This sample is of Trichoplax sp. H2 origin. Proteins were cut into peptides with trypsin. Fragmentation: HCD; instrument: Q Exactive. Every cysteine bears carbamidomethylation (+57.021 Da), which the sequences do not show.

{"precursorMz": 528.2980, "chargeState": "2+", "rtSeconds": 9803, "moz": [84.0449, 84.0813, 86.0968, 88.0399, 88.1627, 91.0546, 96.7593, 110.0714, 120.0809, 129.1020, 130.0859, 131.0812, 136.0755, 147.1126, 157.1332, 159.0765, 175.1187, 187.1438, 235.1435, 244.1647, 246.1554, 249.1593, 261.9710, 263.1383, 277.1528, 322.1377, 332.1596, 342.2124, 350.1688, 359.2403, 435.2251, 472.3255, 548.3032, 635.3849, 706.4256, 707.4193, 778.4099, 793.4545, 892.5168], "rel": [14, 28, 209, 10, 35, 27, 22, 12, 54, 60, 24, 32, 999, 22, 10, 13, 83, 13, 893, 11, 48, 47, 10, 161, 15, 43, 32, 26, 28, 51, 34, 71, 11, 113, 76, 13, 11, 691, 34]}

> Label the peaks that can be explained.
{"175.1187": "y1", "246.1554": "y2", "359.2403": "y3", "472.3255": "y4", "635.3849": "y5", "706.4256": "y6", "793.4545": "y7", "892.5168": "y8", "263.1383": "b2", "350.1688": "b3", "342.2124": "y3-NH3", "332.1596": "b3-H2O", "235.1435": "a2", "131.0812": "internal SA-CO", "159.0765": "internal SA", "249.1593": "internal YL-CO", "277.1528": "internal YL", "322.1377": "internal SAY", "435.2251": "internal SAYL", "86.0968": "imm(L/I)", "136.0755": "imm(Y)"}

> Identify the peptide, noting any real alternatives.
YVSAYLLAR [firm, 99%]